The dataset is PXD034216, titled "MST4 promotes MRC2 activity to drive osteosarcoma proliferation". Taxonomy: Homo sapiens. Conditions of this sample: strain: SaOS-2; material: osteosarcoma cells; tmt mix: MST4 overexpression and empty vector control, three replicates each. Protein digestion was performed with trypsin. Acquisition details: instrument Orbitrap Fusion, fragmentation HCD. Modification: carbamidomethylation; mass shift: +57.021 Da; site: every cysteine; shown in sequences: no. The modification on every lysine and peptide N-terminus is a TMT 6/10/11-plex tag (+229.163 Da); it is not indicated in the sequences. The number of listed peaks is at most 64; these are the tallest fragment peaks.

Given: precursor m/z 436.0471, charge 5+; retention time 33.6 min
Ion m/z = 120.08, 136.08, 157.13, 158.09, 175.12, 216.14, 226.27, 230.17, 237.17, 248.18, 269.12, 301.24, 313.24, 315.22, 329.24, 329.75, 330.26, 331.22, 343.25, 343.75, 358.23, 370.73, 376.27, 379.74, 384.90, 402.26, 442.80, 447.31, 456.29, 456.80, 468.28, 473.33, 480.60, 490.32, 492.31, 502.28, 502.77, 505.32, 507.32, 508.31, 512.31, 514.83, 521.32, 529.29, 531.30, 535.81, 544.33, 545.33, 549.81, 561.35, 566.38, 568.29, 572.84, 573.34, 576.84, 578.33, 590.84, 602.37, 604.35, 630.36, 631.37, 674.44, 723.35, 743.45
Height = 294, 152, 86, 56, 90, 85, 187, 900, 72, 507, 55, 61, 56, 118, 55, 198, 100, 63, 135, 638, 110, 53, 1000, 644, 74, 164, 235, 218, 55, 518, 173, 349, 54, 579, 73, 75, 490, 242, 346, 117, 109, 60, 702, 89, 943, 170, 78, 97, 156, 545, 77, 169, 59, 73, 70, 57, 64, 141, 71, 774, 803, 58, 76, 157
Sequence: VKPEEMMDERPK 99%
Elemental formula: C86[13C]12H165N20[15N]3O27S2 | Theoretical neutral mass: 2175.2000 Da | Error: -0.4 ppm | Explained intensity: 39% | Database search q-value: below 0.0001 | Observed mass: 2175.199 Da
What each peak is: cleaved tag at 230.17, y2 2+ at 237.17, a1 at 301.24, y3 2+ at 315.22, b1 at 329.24, b2 2+ at 343.75, y4-H2O 2+ at 370.73, y1 at 376.27, y4 2+ at 379.74, b4 2+ at 456.80, y2 at 473.33, y6 2+ at 502.77, b5-H2O 2+ at 512.31, b5 2+ at 521.32, y7 2+ at 568.29, b6-NH3 2+ at 578.33